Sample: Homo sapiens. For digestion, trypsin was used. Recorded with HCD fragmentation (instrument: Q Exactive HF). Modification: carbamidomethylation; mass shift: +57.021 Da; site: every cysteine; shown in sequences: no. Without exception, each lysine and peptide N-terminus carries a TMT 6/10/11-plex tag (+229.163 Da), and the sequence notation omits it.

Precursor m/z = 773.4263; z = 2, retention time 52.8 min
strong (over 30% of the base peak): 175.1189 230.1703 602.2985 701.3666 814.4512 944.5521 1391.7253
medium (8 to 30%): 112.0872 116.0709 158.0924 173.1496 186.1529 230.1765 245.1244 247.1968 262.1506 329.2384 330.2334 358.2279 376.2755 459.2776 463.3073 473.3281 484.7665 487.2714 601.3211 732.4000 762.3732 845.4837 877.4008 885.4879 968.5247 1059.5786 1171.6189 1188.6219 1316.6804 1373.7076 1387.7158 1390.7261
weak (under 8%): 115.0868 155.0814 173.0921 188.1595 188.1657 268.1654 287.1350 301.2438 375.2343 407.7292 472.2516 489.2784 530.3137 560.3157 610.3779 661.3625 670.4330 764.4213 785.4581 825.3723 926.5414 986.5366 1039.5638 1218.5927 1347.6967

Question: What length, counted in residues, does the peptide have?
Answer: 12 residues.

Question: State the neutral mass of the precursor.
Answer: The value is 1544.838 Da, the product of (m/z − 1.00728) and 2.

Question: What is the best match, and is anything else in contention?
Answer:
1. QEDVIATANLSR	confident

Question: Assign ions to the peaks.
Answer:
m/z 175.1189: y1
m/z 262.1506: y2
m/z 375.2343: y3
m/z 489.2784: y4
m/z 560.3157: y5
m/z 661.3625: y6
m/z 732.4000: y7
m/z 845.4837: y8
m/z 944.5521: y9
m/z 1059.5786: y10
m/z 1188.6219: y11
m/z 358.2279: b1
m/z 487.2714: b2
m/z 602.2985: b3
m/z 701.3666: b4
m/z 814.4512: b5
m/z 885.4879: b6
m/z 986.5366: b7
m/z 1171.6189: b9
m/z 158.0924: y1-NH3
m/z 245.1244: y2-NH3
m/z 472.2516: y4-NH3
m/z 926.5414: y9-H2O
m/z 968.5247: b7-H2O
m/z 1039.5638: b8-H2O
m/z 330.2334: a1
m/z 459.2776: a2
m/z 764.4213: precursor-H2O++
m/z 155.0814: internal AT-H2O
m/z 173.0921: internal AT
m/z 287.1350: internal TAN
m/z 112.0872: imm R-NH3
m/z 230.1703: tag ion